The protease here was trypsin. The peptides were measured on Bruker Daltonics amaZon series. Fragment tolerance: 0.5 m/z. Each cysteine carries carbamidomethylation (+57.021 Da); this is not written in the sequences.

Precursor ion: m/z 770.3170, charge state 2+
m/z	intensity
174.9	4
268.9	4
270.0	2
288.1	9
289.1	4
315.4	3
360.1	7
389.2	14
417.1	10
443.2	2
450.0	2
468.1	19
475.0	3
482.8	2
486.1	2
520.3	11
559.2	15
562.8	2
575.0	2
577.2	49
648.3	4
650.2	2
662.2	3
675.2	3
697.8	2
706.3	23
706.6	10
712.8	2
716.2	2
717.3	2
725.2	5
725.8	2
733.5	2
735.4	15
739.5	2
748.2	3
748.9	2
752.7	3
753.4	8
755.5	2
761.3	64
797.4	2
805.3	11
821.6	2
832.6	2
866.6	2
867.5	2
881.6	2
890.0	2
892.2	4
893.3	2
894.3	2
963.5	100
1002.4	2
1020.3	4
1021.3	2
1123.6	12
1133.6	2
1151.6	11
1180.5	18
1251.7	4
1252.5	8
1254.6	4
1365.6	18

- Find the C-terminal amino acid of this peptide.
  Arginine, i.e. R.

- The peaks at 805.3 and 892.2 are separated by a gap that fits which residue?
  The distance between the peaks is 86.9, which fits the residue mass of serine (S), 87.0.

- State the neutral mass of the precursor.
  Taking the proton mass 1.00728 off the m/z and then multiplying by 2 gives 1538.619 Da.

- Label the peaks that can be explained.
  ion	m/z
y1 +R	174.9
y2 +L	288.1
y4 +MT	520.3
y5 +Q	648.3
y6 +S	735.4
y7 +M	866.6
y8 +P	963.5
y9 +C	1123.6
y10 +G	1180.5
y11 +A	1251.7
y12(2+) +C	706.3
b4	360.1
b5 +G	417.1
b6 +C	577.2
b8 +PM	805.3
b9 +S	892.2
b10 +Q	1020.3
b11 +M	1151.6
b12 +T	1252.5
b13 +L	1365.6
y6-H2O	717.3
b6-H2O	559.2
b10-H2O	1002.4
b11-H2O	1133.6
y3 or a5	389.2
p-H2O(2+)	761.3
y7 M+1	867.5
b9 M+1	893.3
b10 M+1	1021.3

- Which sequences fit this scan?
  GACAGCPMSQMTLR
Confidence: firm, 99%

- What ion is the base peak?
  m/z 963.5 is identified as y8, representing the last 8 residues (PMSQMTLR), charge 1+.